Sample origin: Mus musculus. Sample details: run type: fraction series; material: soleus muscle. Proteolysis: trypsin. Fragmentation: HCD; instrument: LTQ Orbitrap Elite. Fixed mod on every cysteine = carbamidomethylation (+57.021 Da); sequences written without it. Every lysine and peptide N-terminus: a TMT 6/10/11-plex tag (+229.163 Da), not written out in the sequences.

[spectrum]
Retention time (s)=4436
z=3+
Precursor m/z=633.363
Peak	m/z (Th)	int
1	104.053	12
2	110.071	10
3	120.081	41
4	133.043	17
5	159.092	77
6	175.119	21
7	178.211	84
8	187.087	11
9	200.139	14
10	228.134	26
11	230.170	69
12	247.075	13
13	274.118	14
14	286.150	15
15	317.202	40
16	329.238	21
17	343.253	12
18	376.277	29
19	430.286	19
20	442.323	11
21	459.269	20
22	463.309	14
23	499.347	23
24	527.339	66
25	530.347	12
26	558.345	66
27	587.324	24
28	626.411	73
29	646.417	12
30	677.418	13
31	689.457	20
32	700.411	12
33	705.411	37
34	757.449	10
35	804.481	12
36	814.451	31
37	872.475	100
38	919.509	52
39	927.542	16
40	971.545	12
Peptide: SPLVMDVLNIQGVQR [confident]
Modified residues: only the fixed ones
Intensity explained: 51%
Bond coverage: 11 of 14
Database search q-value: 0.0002
Organism: Mus musculus
Order not shown by the fragments: P2-L3, G12-Q14
Ion assignments: y1 175.119, y4 459.269, y5 587.324, y6 700.411, y7 814.451, y8 927.542, b1 317.202, b3 527.339, b4 626.411, b5 757.449, b6 872.475, b7 971.545, y2-NH3 286.150, a3 499.347, internal LN-CO 200.139, internal LN 228.134, internal MD 247.075, M immonium 104.053, whole tag 230.170